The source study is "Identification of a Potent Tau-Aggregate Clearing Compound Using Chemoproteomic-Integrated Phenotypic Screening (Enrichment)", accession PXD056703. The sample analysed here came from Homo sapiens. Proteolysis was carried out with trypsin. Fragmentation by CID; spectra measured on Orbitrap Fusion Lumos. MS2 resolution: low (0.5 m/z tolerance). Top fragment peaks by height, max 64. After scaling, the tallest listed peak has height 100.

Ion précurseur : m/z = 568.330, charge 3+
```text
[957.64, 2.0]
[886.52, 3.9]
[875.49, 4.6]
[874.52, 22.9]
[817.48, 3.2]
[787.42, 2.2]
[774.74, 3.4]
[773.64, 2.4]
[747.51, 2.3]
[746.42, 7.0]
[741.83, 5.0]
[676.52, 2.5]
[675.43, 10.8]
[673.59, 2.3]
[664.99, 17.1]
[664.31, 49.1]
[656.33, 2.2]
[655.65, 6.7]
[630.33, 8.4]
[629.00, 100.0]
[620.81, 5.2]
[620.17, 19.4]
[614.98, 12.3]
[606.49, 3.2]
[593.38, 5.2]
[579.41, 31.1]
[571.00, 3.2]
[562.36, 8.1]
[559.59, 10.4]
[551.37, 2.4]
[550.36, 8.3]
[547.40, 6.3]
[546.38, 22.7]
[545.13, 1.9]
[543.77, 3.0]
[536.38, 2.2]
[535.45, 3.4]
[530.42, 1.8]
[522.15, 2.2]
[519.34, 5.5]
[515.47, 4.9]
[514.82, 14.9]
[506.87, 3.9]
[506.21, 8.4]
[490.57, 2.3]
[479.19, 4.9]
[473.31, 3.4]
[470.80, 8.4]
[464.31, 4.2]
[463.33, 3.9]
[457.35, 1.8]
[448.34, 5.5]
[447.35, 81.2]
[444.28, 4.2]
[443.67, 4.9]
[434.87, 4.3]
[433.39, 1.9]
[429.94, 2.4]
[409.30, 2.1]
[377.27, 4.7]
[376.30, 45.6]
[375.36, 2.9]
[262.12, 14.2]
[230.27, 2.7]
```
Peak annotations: 629.00 (b10^2), 447.35 (y2), 664.31 (b11^2), 376.30 (y1), 579.41 (b9^2), 546.38 (y3), 620.17 (b10-H2O^2 or b10-NH3^2), 675.43 (y4), 630.33 (a4), 562.36 (precursor-H2O^3), 746.42 (y5), 547.40 (y3 13C), 448.34 (y2 13C), 377.27 (y1 13C), 886.52 (b6), 817.48 (y6), 676.52 (y4 13C), 747.51 (y5 13C), 787.42 (b5), 409.30 (y6^2), 957.64 (b7)
Peptide candidates:
1) ADK(tmt)NEVAAEVAK(tmt), probability 0.99
Modifications: a TMT 6/10/11-plex tag on K3 and a TMT 6/10/11-plex tag on K12; Chemical formula: C68[13C]8H129N17[15N]2O24; Calculated monoisotopic mass: 1701.9667 Da; Share of listed intensity explained: 64%; Backbone bonds with an ion: 7 of 11; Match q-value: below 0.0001; Measured neutral mass: 1701.968 Da; Order not shown by the fragments: A1-E5